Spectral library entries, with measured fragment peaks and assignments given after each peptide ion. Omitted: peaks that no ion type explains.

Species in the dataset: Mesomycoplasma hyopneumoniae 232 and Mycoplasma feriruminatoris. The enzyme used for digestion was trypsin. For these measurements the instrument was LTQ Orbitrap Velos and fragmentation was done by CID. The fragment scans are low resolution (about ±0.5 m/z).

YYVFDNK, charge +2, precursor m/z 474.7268
689.34,0.030 "b_5+i"
688.29,0.068 "b_5"
623.35,0.230 "y_5+i"
622.37,1.000 "y_5"
524.26,0.058 "y_4+i"
523.28,0.294 "y_4"
426.18,0.088 "b_3"
376.24,0.033 "y_3"
327.13,0.364 "b_2"
299.15,0.539 "a_2"
261.16,0.077 "y_2"
Confidence in the match: 99%

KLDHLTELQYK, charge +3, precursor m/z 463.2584
894.58,0.087 "y_7"
782.44,0.283 "y_6+i"
781.43,0.978 "y_6"
681.37,0.238 "y_5+i"
680.44,0.615 "y_5"
630.53,0.960 "y_10(2+)"
621.57,1.000 "b_10(2+)"
612.59,0.399 "b_10-H2O(2+)"
607.40,0.072 "b_5"
574.03,0.241 "y_9(2+)"
552.41,0.108 "y_4+i"
551.32,0.377 "y_4"
539.98,0.119 "b_9(2+)"
516.46,0.278 "y_8(2+)"
495.33,0.129 "b_4+i"
494.27,0.645 "b_4"
478.27,0.129 "b_4-NH3+i"
477.25,0.466 "b_4-NH3"
476.05,0.134 "b_8(2+)"
419.38,0.105 "b_7(2+)"
391.17,0.142 "y_6(2+)"
354.77,0.201 "b_6(2+)"
310.16,0.145 "y_2"
304.21,0.142 "b_5(2+)"
225.21,0.086 "b_2-NH3"
Confidence in the match: 99%

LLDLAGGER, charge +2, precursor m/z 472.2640
831.46,0.015 "y_8+i"
830.42,0.043 "y_8"
718.33,0.275 "y_7+i"
717.36,1.000 "y_7"
603.28,0.052 "y_6+i"
602.30,0.203 "y_6"
584.39,0.011 "b_6+i"
583.35,0.031 "b_6"
527.29,0.055 "b_5+i"
526.29,0.268 "b_5"
508.27,0.025 "b_5-H2O"
498.28,0.072 "a_5"
490.23,0.110 "y_5+i"
489.21,0.496 "y_5"
427.18,0.182 "a_4"
419.18,0.080 "y_4+i"
418.18,0.616 "y_4"
415.84,0.021 "y_8(2+)"
361.14,0.063 "y_3"
342.16,0.301 "b_3"
227.11,0.200 "b_2"
199.08,0.215 "a_2"
Confidence in the match: 99%